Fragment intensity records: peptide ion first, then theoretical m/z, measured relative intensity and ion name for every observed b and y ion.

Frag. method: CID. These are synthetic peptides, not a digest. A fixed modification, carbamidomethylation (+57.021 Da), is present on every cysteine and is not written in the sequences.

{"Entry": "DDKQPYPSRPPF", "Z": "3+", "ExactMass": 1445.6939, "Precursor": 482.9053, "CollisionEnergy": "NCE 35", "masses": [166.086,231.061,292.637,350.692,359.156,360.192,374.169,422.695,466.211,487.215,584.267,603.325,608.827,641.315,700.378,747.331], "heights": [10,20,20,260,10,1000,520,20,10,20,90,20,50,10,680,80], "label": ["y1","b2","b5²⁺","y6²⁺","b3","y3","b6²⁺","b7²⁺","b8²⁺","b4","b5","y5","y10²⁺","b11²⁺","y6","b6"]}

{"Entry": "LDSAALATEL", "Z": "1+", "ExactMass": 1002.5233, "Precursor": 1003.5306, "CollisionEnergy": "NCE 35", "masses": [458.225,546.313,571.309,617.350,642.346,688.388,743.393,775.420,872.436,890.447], "heights": [40,60,110,40,230,30,190,130,1000,40], "label": ["b5","y5","b6","y6","b7","y7","b8","y8","b9","y9"]}

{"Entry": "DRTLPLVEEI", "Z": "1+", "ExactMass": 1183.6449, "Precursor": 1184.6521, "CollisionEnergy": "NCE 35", "masses": [696.404,699.392,795.472,924.515,1053.557,1069.625], "heights": [10,50,30,160,170,1000], "label": ["b6","y6","b7","b8","b9","y9"]}

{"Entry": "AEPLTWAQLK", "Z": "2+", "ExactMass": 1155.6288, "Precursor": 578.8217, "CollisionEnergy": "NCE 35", "masses": [201.087,411.224,459.293,478.782,512.271,645.372,698.351,746.420,769.388,956.556], "heights": [20,10,20,1000,20,30,20,30,10,120], "label": ["b2","b4","y4","y8²⁺","b5","y5","b6","y6","b7","y8"]}

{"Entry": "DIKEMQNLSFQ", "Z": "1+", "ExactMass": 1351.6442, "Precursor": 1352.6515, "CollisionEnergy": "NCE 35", "masses": [486.256,494.261,608.304,617.296,736.362,745.355,859.398,867.403,972.482,996.445,1059.514,1124.541,1206.582,1237.625], "heights": [80,20,20,60,70,150,140,90,530,60,360,320,1000,800], "label": ["b4","y4","y5","b5","y6","b6","b7","y7","b8","y8","b9","y9","b10","y10"]}

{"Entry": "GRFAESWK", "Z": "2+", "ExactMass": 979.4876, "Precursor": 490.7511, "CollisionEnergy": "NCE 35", "masses": [147.113,214.130,333.192,361.198,417.698,420.224,432.235,462.240,549.267,561.278,620.304,648.310,767.372,834.389], "heights": [130,50,160,20,20,610,120,20,40,940,110,580,190,1000], "label": ["y1","b2","y2","b3","b7²⁺","y3","b4","y7²⁺","y4","b5","y5","b6","y6","b7"]}

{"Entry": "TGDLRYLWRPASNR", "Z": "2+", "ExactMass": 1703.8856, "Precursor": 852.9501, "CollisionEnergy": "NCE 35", "masses": [544.284,629.838,700.385,708.873,716.402,765.894,773.916,819.436,1161.616,1162.612,1530.781], "heights": [62,62,31,281,1000,344,62,31,31,62,62], "label": ["y5","b10²⁺","y6","b12²⁺","y11²⁺","b13²⁺","y12²⁺","b7","b9","y9","b13"]}

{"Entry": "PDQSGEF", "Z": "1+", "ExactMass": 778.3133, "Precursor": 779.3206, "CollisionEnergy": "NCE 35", "masses": [295.129,341.146,428.178,439.182,485.199,567.241,614.242,682.268], "heights": [20,320,180,30,80,130,1000,30], "label": ["y2","b3","b4","y4","b5","y5","b6","y6"]}

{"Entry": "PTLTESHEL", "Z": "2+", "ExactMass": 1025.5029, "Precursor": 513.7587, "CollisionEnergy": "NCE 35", "masses": [199.108,243.121,261.145,312.192,358.167,383.690,398.203,413.239,414.709,448.211,465.232,485.235,542.282,614.278,629.314,715.326,766.373,828.410,895.416,929.457], "heights": [180,120,20,60,20,310,120,70,20,1000,20,300,100,150,30,470,180,720,40,220], "label": ["b2","y4²⁺","y2","b3","y6²⁺","b7²⁺","y3","b4","y7²⁺","b8²⁺","y8²⁺","y4","b5","y5","b6","y6","b7","y7","b8","y8"]}

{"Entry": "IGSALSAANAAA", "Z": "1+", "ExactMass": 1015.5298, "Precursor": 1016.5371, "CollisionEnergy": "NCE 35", "masses": [417.209,488.246,529.298,575.278,600.335,671.372,688.362,759.400,785.415,846.432,856.452,903.453,927.489], "heights": [10,10,30,60,40,70,30,30,190,50,820,20,1000], "label": ["y5","y6","b6","y7","b7","b8","y8","y9","b9","y10","b10","y11","b11"]}

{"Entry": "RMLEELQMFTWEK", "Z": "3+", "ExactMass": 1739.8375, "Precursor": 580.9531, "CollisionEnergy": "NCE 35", "masses": [201.120,231.621,276.155,282.145,330.163,355.679,386.705,401.233,421.199,450.734,462.235,485.229,516.254,530.276,541.771,563.282,589.788,606.292,640.312,659.318,710.351,727.355,733.352,772.402,792.875,797.873,841.391,900.461,969.450,1031.501], "heights": [43,29,57,14,29,57,357,29,186,471,186,371,657,114,129,1000,43,14,200,529,543,29,157,214,29,314,557,229,157,71], "label": ["b3²⁺","y3²⁺","y2","y4²⁺","b5²⁺","y5²⁺","b6²⁺","b3","y6²⁺","b7²⁺","y3","y7²⁺","b8²⁺","b4","y8²⁺","y4","b9²⁺","y9²⁺","b10²⁺","b5","y5","y11²⁺","b11²⁺","b6","y12²⁺","b12²⁺","y6","b7","y7","b8"]}

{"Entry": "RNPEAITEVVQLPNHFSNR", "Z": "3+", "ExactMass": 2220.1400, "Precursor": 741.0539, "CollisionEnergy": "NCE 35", "masses": [271.151,330.664,341.188,376.194,387.686,391.711,436.212,456.233,492.754,497.247,505.767,523.262,555.301,556.783,568.284,606.318,619.330,655.852,660.321,675.872,681.368,720.373,724.399,774.364,781.420,782.416,827.439,849.950,862.958,871.417,911.458,923.484,967.000,984.501,1010.527,1024.021,1109.595,1112.560,1211.628,1237.654,1350.738], "heights": [40,20,10,50,10,20,120,100,90,50,270,80,170,60,30,90,120,110,70,130,140,100,70,50,20,40,20,60,10,1000,230,60,60,220,320,30,110,160,40,100,80], "label": ["b2","y5²⁺","b6²⁺","y3","y6²⁺","b7²⁺","y7²⁺","b8²⁺","y8²⁺","b4","b9²⁺","y4","b10²⁺","y9²⁺","b5","y10²⁺","b11²⁺","y11²⁺","y5","b12²⁺","b6","y12²⁺","b13²⁺","y6","b14²⁺","b7","y14²⁺","b15²⁺","y15²⁺","y7","b8","b16²⁺","b17²⁺","y8","b9","b18²⁺","b10","y9","y10","b11","b12"]}

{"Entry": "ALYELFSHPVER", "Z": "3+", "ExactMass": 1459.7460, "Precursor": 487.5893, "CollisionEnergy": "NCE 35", "masses": [185.128,319.174,348.192,362.690,436.225,477.234,492.767,500.283,557.288,590.318,638.820,695.362], "heights": [50,10,10,20,70,10,20,20,120,20,1000,10], "label": ["b2","y5²⁺","b3","y6²⁺","y7²⁺","b4","y8²⁺","y4","y9²⁺","b5","y10²⁺","y11²⁺"]}

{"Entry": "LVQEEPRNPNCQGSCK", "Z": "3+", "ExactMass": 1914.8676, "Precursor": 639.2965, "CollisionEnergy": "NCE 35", "masses": [213.160,341.218,370.147,451.197,470.261,475.695,483.754,532.716,579.255,589.302,599.304,610.767,659.293,723.814,739.286,788.336,852.457,901.899,966.500,1063.553,1064.425], "heights": [40,40,10,20,30,30,10,40,20,20,100,10,490,130,20,410,1000,40,10,30,10], "label": ["b2","b3","y6²⁺","y4","b4","y8²⁺","b8²⁺","y9²⁺","y5","b10²⁺","b5","y10²⁺","y11²⁺","y12²⁺","y6","y13²⁺","b7","y15²⁺","b8","b9","y9"]}